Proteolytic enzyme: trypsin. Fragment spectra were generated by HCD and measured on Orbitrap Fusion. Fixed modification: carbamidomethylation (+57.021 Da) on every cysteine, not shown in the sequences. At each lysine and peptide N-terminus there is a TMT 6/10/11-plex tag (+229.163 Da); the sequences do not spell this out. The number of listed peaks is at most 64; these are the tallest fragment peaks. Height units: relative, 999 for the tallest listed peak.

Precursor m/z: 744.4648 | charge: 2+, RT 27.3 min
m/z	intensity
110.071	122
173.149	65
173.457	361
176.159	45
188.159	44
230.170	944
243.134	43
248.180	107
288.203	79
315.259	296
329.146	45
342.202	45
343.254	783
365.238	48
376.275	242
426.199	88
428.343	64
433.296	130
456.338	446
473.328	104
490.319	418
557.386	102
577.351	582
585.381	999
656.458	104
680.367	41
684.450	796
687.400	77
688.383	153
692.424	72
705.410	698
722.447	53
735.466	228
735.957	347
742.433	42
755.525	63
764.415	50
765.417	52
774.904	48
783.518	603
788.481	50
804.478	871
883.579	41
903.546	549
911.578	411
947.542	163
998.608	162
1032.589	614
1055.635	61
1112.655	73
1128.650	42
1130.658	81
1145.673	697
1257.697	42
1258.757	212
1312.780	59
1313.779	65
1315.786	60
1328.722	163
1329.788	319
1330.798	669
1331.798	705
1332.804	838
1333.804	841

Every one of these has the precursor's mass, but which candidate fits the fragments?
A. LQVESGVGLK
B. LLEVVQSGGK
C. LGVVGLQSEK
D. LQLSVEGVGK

Selected: B, LLEVVQSGGK. How many b and y ions does each candidate match? 4 for A, 18 for B, 4 for C and 6 for D.

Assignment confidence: 99%
Labelled peaks: 376.275 y1, 433.296 y2, 490.319 y3, 577.351 y4, 705.410 y5, 804.478 y6, 903.546 y7, 1032.589 y8, 1145.673 y9, 343.254 b1, 456.338 b2, 585.381 b3, 684.450 b4, 783.518 b5, 911.578 b6, 998.608 b7, 1055.635 b8, 1112.655 b9, 687.400 y5-H2O, 688.383 y5-NH3, 1128.650 y9-NH3, 315.259 a1, 428.343 a2, 557.386 a3, 656.458 a4, 755.525 a5, 883.579 a6, 735.957 p-NH3++, 243.134 internal LE, 342.202 internal LEV, 230.170 intact tag